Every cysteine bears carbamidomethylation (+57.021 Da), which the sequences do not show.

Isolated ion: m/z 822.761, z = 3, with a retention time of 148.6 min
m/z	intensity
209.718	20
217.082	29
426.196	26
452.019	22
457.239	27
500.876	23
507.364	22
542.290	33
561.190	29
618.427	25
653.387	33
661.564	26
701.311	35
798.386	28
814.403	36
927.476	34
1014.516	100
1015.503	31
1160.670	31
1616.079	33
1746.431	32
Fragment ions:
217.082,int(SE)
426.196,b5-NH3
457.239,y3
542.290,b6
701.311,y5
814.403,y6
927.476,y7
1014.516,y8
Interpretation: QGLSGVPILSEEELSLLDEFYK
Estimated probability: 0.90
Lower-ranked matches: none
Elemental formula: C112H176N24O38; Theoretical neutral mass: 2465.2577 Da; Intensity explained: 47%; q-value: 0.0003; Protein's organism: Mus musculus

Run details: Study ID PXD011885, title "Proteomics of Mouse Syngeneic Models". The origin of the sample is Mus musculus. Conditions of this sample: strain: 4T1; tumor type: breast cancer; extract: membrane-enriched fraction. The protease here was trypsin. Note that the data were acquired on Q Exactive with HCD fragmentation.